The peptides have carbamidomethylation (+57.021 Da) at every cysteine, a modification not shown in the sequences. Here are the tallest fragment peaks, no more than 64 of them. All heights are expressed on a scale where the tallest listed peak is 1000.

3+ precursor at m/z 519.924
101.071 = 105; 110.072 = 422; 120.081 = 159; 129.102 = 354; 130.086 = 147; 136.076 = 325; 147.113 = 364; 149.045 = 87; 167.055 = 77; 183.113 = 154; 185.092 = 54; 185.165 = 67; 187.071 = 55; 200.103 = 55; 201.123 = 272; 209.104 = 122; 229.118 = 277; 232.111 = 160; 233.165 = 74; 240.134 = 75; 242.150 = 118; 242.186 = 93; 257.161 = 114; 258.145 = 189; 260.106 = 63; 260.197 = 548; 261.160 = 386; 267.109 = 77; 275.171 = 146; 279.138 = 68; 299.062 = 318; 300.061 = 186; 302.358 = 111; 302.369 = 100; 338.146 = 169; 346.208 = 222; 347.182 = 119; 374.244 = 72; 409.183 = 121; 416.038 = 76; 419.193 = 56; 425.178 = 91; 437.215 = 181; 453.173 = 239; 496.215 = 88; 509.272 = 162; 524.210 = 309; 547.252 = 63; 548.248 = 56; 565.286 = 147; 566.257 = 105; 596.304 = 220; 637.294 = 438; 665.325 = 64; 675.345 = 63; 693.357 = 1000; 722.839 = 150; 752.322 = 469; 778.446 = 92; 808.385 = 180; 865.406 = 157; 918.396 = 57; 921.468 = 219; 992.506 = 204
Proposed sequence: IDAEHALDPSYAQK
Confidence: very high, 99%
Calculated mass: 1556.7471 Da
Explained intensity: 64%
Bonds covered: 12 of 13
Neutral mass: 1556.750 Da
Termini: one end was not made by the enzyme
Residues whose order the peaks leave open: A3-E4
Assignments: 101.071 Q immonium, 110.072 H immonium, 129.102 y1-H2O, 130.086 y1-NH3, 136.076 Y immonium, 147.113 y1, 185.092 internal PS, 187.071 internal DA, 200.103 internal AQ, 201.123 a2, 209.104 internal HA, 229.118 b2, 257.161 y2-H2O, 258.145 y2-NH3, 267.109 internal EH, 275.171 y2, 338.146 internal AEH, 346.208 y3, 347.182 y6^2, 409.183 internal AEHA, 419.193 internal PSYA, 437.215 internal HALD, 453.173 internal DAEH, 509.272 y4, 547.252 internal PSYAQ, 548.248 b5-H2O, 565.286 y10^2, 566.257 b5, 596.304 y5, 637.294 b6, 665.325 y12^2, 675.345 y6-H2O, 693.357 y6, 722.839 y13^2, 808.385 y7, 865.406 b8, 921.468 y8, 992.506 y9

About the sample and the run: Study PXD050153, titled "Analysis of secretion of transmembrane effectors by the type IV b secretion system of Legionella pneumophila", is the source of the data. The sample under study is from Legionella pneumophila. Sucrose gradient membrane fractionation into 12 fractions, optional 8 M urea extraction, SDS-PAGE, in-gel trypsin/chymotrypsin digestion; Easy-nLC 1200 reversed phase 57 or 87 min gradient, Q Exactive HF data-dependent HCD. Enzyme used for proteolysis: trypsin. Peptide fragmentation: HCD.